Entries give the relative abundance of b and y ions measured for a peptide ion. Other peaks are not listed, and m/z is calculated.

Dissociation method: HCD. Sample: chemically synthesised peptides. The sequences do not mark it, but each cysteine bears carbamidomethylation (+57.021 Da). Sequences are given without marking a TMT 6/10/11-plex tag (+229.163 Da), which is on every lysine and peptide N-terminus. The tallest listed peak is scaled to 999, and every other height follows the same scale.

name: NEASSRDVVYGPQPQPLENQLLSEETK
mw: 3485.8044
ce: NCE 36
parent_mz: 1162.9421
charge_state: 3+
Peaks
344.213 / 102 b1
376.276 / 538 y1
437.733 / 26 b6(2+)
473.256 / 179 b2
477.323 / 384 y2
495.246 / 230 b7(2+)
544.293 / 102 b3
544.780 / 26 b8(2+)
594.315 / 77 b9(2+)
606.366 / 359 y3
631.325 / 51 b4
675.846 / 102 b10(2+)
704.357 / 230 b11(2+)
718.357 / 51 b5
735.409 / 256 y4
752.883 / 154 b12(2+)
815.448 / 179 y12(2+)
816.913 / 871 b13(2+)
822.441 / 897 y5
865.439 / 154 b14(2+)
874.458 / 154 b6
928.004 / 77 y14(2+)
929.468 / 999 b15(2+)
935.525 / 768 y6
989.485 / 154 b7
1034.537 / 230 b17(2+)
1048.609 / 435 y7
1088.553 / 154 b8
1099.058 / 307 b18(2+)
1156.079 / 128 b19(2+)
1176.667 / 179 y8
1187.622 / 230 b9
1220.109 / 205 b20(2+)
1276.651 / 128 b21(2+)
1290.710 / 282 y9
1333.193 / 51 b22(2+)
1350.685 / 230 b10
1407.707 / 179 b11
1419.753 / 128 y10
1629.890 / 333 y12
1632.818 / 230 b13
1857.929 / 77 b15

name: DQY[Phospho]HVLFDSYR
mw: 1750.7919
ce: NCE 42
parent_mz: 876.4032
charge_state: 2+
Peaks
175.119 / 470 y1
338.182 / 90 y2
345.197 / 569 b1
425.214 / 999 y3
473.256 / 330 b2
476.710 / 130 b5(2+)
533.252 / 50 b6(2+)
540.241 / 120 y4
664.300 / 30 b8(2+)
687.310 / 110 y5
704.308 / 10 y10(2+)
716.285 / 240 b3
800.394 / 150 y6
853.344 / 270 b4
899.462 / 90 y7
952.413 / 70 b5
1036.521 / 80 y8
1065.497 / 30 b6
1279.551 / 10 y9
1407.609 / 20 y10

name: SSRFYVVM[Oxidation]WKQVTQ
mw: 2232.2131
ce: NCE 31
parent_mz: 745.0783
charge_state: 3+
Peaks
147.076 / 655 y1
248.124 / 999 y2
280.671 / 156 b3(2+)
317.202 / 47 b1
347.193 / 94 y3
354.206 / 78 b4(2+)
435.737 / 140 b5(2+)
475.251 / 125 y4
485.271 / 343 b6(2+)
509.798 / 47 y6(2+)
534.806 / 500 b7(2+)
682.384 / 125 y9(2+)
701.363 / 109 b9(2+)
832.509 / 312 y5
879.992 / 203 b10(2+)
915.500 / 94 y12(2+)
944.021 / 234 b11(2+)
969.536 / 140 b6
993.555 / 296 b12(2+)
1018.588 / 328 y6
1044.079 / 125 b13(2+)
1068.604 / 156 b7
1165.624 / 109 y7
1264.692 / 62 y8

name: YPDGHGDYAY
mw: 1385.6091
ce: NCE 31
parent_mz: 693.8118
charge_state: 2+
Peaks
182.081 / 30 y1
253.118 / 20 y2
393.234 / 80 b1
400.200 / 110 b5(2+)
428.711 / 90 b6(2+)
486.225 / 999 b7(2+)
567.756 / 270 b8(2+)
603.275 / 170 b9(2+)
605.313 / 180 b3
662.335 / 230 b4
725.289 / 10 y6
799.394 / 70 b5
856.415 / 20 b6
971.442 / 60 b7
994.390 / 20 y9

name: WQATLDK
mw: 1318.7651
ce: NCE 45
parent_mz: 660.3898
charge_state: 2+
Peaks
376.276 / 999 y1
416.250 / 649 b1
491.303 / 260 y2
544.308 / 639 b2
604.387 / 160 y3
615.345 / 330 b3
705.434 / 190 y4
716.393 / 240 b4
776.472 / 170 y5
829.477 / 40 b5
904.530 / 80 y6
944.504 / 130 b6

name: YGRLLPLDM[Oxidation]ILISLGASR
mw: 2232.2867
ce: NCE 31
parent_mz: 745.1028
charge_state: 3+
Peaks
579.348 / 999 b8(2+)
590.326 / 222 y6
703.410 / 222 y7
709.407 / 111 b10(2+)
765.949 / 111 b11(2+)
816.494 / 222 y8
1076.613 / 222 y10

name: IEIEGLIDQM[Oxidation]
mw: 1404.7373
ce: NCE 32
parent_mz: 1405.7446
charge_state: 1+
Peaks
166.053 / 10 y1
294.112 / 20 y2
343.254 / 150 b1
409.139 / 30 y3
472.297 / 450 b2
585.381 / 320 b3
714.424 / 619 b4
771.445 / 629 b5
884.529 / 999 b6
997.613 / 559 b7
1112.640 / 999 b8
1240.699 / 280 b9

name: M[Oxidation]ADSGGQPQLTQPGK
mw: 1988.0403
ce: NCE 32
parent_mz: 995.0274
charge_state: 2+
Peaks
376.276 / 90 y1
377.206 / 60 b1
433.297 / 30 y2
448.243 / 30 b2
530.350 / 999 y3
549.329 / 10 y8(2+)
563.270 / 140 b3
650.302 / 30 b4
658.409 / 140 y4
707.323 / 20 b5
759.456 / 170 y5
764.345 / 30 b6
872.540 / 90 y6
892.403 / 280 b7
1000.599 / 20 y7
1097.652 / 380 y8
1117.515 / 40 b9
1225.710 / 10 y9
1230.599 / 40 b10
1282.732 / 20 y10
1331.646 / 40 b11
1339.753 / 40 y11
1426.785 / 110 y12
1459.705 / 80 b12
1541.812 / 20 y13
1612.849 / 20 y14

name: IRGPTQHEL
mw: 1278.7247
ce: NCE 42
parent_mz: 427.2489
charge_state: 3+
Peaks
132.102 / 380 y1
250.181 / 140 b2(2+)
278.692 / 200 b3(2+)
327.218 / 50 b4(2+)
343.254 / 230 b1
377.742 / 430 b5(2+)
398.203 / 50 y3
441.772 / 999 b6(2+)
499.355 / 100 b2
510.301 / 80 b7(2+)
556.377 / 40 b3
754.477 / 200 b5
882.536 / 270 b6

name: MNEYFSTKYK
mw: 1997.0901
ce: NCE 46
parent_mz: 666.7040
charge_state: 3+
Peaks
361.211 / 440 b1
376.276 / 609 y1
448.802 / 30 y3(2+)
475.254 / 490 b2
499.326 / 30 y4(2+)
539.339 / 500 y2
542.842 / 30 y5(2+)
604.296 / 999 b3
616.376 / 60 y6(2+)
697.908 / 30 y7(2+)
730.386 / 30 b8(2+)
767.360 / 460 b4
896.597 / 50 y3
914.428 / 240 b5
997.645 / 40 y4
1001.460 / 130 b6
1084.677 / 60 y5
1102.508 / 40 b7
1231.745 / 50 y6